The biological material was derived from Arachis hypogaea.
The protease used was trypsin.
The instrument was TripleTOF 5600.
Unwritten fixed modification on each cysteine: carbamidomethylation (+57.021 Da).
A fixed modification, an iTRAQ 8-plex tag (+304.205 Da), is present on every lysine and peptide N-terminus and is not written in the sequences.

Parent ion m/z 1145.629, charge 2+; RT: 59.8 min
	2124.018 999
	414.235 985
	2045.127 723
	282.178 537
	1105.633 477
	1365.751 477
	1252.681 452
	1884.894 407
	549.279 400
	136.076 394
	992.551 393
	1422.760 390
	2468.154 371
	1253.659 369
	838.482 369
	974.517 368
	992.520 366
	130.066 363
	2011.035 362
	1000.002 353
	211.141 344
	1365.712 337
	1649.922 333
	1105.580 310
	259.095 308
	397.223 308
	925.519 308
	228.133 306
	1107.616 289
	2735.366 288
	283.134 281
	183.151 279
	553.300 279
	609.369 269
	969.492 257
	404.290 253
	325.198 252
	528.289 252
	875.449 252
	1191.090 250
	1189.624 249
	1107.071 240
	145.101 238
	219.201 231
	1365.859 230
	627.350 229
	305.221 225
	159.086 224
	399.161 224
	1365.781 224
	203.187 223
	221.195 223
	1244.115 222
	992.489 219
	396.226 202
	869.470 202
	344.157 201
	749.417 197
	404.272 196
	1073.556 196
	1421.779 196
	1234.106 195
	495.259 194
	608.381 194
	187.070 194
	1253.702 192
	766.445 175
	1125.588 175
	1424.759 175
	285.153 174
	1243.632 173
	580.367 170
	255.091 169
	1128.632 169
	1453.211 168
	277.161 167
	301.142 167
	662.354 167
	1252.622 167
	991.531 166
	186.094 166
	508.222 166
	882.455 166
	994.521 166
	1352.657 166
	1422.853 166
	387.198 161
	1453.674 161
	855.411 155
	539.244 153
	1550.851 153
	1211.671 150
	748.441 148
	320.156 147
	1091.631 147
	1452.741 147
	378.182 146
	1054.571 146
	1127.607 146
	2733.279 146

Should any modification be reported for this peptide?
No modification to report.

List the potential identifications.
EDLSGSVLFIGQVLNPLAN (near certain)

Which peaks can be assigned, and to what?
y4: 414.235
b10: 1365.751
b9: 1252.681
b2: 549.279
b11: 1422.760
b7-H2O: 974.517
b7: 992.520
b13: 1649.922
y9: 925.519
b6-H2O: 875.449
y4-H2O: 396.226
y2-NH3: 187.070
b3: 662.354
b12: 1550.851

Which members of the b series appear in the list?
b2, b3, b7, b9, b10, b11, b12 and b13.